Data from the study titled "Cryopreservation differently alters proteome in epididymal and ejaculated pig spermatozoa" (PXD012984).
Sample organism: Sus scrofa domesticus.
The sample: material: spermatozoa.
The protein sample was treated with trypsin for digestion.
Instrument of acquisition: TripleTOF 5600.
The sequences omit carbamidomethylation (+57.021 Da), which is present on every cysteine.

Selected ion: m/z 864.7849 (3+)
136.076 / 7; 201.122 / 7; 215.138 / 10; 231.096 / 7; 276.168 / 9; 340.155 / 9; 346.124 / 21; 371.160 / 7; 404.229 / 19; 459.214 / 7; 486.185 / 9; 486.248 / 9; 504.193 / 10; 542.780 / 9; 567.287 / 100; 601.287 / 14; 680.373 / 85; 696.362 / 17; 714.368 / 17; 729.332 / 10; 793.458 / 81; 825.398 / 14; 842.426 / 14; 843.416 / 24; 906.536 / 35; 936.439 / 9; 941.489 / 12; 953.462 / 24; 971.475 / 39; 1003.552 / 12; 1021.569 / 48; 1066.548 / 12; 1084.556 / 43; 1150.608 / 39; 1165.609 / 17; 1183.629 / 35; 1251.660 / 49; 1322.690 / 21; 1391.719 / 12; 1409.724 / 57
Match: ELDDKLEQLVSATEDLLIYQTR (prob. 99%)
Modified residues: none
Precursor mass error: -0.1 ppm
Bonds covered: 16 of 21
Source protein: Tektin (TEKT1, A0A4X1ULV5)
Location: 76-97
Taxon: Sus scrofa
Fragment matches:
mz,ion
136.076,immonium Y
215.138,a2
231.096,int TE
276.168,y2
340.155,b3-H2O
346.124,int TED
404.229,y3
542.780,b9^2+
567.287,y4
601.287,b5
680.373,y5
696.362,b6-H2O
714.368,b6
793.458,y6
825.398,b7-H2O
843.416,b7
906.536,y7
953.462,b8-H2O
971.475,b8
1003.552,y8-H2O
1021.569,y8
1066.548,b9-H2O
1084.556,b9
1150.608,y9
1165.609,b10-H2O
1183.629,b10
1251.660,y10
1322.690,y11
1391.719,y12-H2O
1409.724,y12